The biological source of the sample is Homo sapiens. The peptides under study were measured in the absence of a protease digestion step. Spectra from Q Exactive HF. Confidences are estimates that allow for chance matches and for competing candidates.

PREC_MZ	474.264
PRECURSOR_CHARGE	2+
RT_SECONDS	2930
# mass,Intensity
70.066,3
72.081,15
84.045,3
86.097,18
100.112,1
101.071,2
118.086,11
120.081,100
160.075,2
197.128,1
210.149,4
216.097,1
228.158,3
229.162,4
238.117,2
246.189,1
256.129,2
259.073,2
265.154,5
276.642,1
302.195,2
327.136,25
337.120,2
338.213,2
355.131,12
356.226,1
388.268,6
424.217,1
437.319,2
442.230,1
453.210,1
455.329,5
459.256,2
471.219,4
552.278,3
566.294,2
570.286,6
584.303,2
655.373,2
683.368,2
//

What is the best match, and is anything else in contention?
VPSASQLFV [almost certain, 99%]

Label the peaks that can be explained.
- 118.09: y1
- 265.15: y2
- 197.13: b2
- 442.23: b5
- 570.29: b6
- 683.37: b7
- 424.22: b5-H2O
- 552.28: b6-H2O
- 655.37: a7
- 216.10: internal-SQ
- 238.12: internal-PSA-H2O
- 256.13: internal-PSA
- 471.22: internal-PSASQ
- 584.30: internal-PSASQL
- 70.07: imm(P)
- 72.08: imm(V)
- 84.05: imm(Q-NH3)
- 86.10: imm(L/I)
- 101.07: imm(Q)
- 120.08: imm(F)

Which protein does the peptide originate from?
SH3KBP1-binding protein 1 (SHKBP1, Q8TBC3), residues 514 to 522.

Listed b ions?
b2, b5, b6 and b7.

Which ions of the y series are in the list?
y1 and y2.